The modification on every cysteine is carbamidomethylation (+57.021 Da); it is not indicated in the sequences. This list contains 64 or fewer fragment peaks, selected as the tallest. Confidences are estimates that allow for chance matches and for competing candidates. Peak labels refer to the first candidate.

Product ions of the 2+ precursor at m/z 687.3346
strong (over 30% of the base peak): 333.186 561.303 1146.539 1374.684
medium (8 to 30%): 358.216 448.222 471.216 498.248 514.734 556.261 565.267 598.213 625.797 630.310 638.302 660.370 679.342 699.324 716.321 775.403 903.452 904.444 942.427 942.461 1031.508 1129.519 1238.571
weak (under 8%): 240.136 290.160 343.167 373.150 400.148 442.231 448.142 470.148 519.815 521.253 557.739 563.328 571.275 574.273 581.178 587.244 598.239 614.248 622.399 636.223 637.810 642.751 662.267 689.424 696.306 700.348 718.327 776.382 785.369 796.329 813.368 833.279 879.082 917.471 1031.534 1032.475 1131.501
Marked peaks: y3 = 333.19, b3 = 343.17, y4 = 448.22, b4 = 471.22, y5 = 561.30, y10-NH3^2+ = 565.27, y11^2+ = 637.81, y6 = 660.37, b6-H2O = 696.31, y7 = 775.40, b7 = 813.37, y8 = 903.45, y9 = 1031.51, y10-NH3 = 1129.52, y10 = 1146.54
Rank 1: VQDQQDVLDSAR
Chance of being right: 99%
PTMs: none; Chemical formula: C55H92N18O23; Monoisotopic mass: 1372.6583 Da; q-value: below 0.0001; Source protein: Hypothetical sun protein (BruAb2_0824, Q577G7); Position in protein: 334-345; Taxon: Brucella abortus; Observed mass: 1372.655 Da

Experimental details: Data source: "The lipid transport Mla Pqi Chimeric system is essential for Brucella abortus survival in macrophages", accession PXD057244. The analysed material came from Brucella abortus. Sample details: material: cell lysate; extract: Strep-tag affinity pull-down of MpcA (MagStrep XT beads). Digestion enzyme: trypsin. Spectra from timsTOF Pro.